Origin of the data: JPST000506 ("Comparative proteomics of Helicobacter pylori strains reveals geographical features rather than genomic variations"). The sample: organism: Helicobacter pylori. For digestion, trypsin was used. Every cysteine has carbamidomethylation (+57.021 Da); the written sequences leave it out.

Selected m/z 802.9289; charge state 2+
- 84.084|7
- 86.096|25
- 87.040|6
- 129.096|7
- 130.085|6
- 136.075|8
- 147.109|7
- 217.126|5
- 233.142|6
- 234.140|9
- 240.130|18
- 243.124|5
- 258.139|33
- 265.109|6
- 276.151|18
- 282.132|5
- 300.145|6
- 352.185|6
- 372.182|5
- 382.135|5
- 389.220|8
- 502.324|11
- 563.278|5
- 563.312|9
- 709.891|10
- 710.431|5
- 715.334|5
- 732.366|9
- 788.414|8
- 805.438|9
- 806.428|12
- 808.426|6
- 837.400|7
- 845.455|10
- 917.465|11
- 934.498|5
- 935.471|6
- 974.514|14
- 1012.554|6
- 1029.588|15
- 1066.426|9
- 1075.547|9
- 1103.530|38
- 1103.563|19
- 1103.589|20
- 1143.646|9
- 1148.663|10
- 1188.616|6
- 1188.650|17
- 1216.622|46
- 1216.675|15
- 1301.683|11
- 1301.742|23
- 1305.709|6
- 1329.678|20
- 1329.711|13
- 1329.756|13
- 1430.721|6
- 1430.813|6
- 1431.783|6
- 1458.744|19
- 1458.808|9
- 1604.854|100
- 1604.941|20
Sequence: ADIFERLEELIEK (confident, 99%)
Mods: none
Formula: C72H117N17O24
Monoisotopic mass: 1603.8457 Da
Precursor mass error: -1.6 ppm
Cleavages seen: 9 of 12
Measured neutral mass: 1603.843 Da
Residues whose order the peaks leave open: A1-D2, F4-E5
Ions assigned:
m/z 276.151: y2
m/z 502.324: y4
m/z 1029.588: y8
m/z 1305.709: y10
m/z 709.891: y11++
m/z 732.366: b6
m/z 845.455: b7
m/z 1103.530: b9
m/z 1216.622: b10
m/z 1329.711: b11
m/z 1458.744: b12
m/z 130.085: y1-NH3
m/z 1012.554: y8-NH3
m/z 715.334: b6-NH3
m/z 1188.616: a10
m/z 1604.854: precursor
m/z 86.096: imm. L/I